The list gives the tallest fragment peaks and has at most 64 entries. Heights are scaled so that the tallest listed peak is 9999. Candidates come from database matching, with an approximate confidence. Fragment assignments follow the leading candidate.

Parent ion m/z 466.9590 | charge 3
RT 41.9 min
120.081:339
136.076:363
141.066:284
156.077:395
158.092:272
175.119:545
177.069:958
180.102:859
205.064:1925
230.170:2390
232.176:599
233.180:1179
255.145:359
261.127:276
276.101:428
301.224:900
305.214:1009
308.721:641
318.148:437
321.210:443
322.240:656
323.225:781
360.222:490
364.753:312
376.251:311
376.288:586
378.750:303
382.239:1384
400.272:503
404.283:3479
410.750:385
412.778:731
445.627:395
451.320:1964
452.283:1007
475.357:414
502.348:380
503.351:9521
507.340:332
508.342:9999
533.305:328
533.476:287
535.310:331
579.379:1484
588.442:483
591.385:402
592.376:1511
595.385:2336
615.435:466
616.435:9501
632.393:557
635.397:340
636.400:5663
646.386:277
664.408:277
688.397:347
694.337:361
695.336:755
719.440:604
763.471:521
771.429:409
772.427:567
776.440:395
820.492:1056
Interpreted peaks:
m/z 451.320: y(1) +K[TMTpro]
m/z 508.342: y(2) +G
m/z 579.379: y(3) +A
m/z 636.400: y(4) +G
m/z 404.283: b(1) +[TMTpro]-V
m/z 503.351: b(2) +V
m/z 616.435: b(3) +I
m/z 763.471: b(4) +M[Oxidation]
m/z 820.492: b(5) +G
m/z 719.440: y(5)-CH4SO
m/z 376.288: a(1)
m/z 475.357: a(2)
m/z 588.442: a(3)
m/z 445.627: p-CH4SO^3
m/z 177.069: int M[Oxidation]G-CO
m/z 205.064: int M[Oxidation]G
m/z 261.127: int IM[Oxidation]
m/z 276.101: int M[Oxidation]GA
m/z 318.148: int IM[Oxidation]G
m/z 305.214: tag ion
Proposed peptide: [TMTpro]-VVIM[Oxidation]GAGK[TMTpro]
How sure: very strong, 99%
Monoisotopic mass: 1397.8562 Da
Precursor mass error: -0.7 ppm
Matched intensity: 65%
Cleavages seen: 7 of 7
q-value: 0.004
Protein match: Neutral alpha-glucosidase AB (Ganab, Q8BHN3)
Protein positions: 892-899
Taxon: Mus musculus
Order not fixed by the main ion series: none

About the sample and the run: The sample was prepared from Mus musculus. Conditions of this sample: extract: streptavidin-enriched biotinylated proteins; fraction: fraction 11. Proteins were subjected to digestion with trypsin. Precursors were fragmented using HCD.